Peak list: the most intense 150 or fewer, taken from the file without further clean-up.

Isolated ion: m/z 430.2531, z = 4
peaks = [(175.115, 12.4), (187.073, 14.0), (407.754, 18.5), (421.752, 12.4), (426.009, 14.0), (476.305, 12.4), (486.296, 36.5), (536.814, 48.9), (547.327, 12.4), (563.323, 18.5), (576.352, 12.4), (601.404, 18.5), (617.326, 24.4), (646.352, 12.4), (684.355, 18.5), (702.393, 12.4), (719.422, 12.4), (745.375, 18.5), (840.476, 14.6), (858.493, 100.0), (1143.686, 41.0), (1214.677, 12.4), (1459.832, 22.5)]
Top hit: VRTFAATIPRPFSVR
Match confidence: 0.90
Next best: n/a
Mods: none
Precursor error: +2.6 ppm
Matched intensity: 55%
Bonds covered: 5 of 14
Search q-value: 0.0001
Precursor neutral mass: 1716.983 Da
Order taken from the database: V1-F4, P9-R15
Peak identities:
421.752: b8-H2O++
486.296: y8++
536.814: y9++
563.323: y10-H2O++
840.476: y7-H2O
858.493: y7
1143.686: y10
1214.677: y11

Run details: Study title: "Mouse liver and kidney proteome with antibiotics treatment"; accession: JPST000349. Sample source (organism): Mus musculus. Experimental condition: material: liver. Proteins were digested with trypsin. What were the spectra measured on? TripleTOF 5600.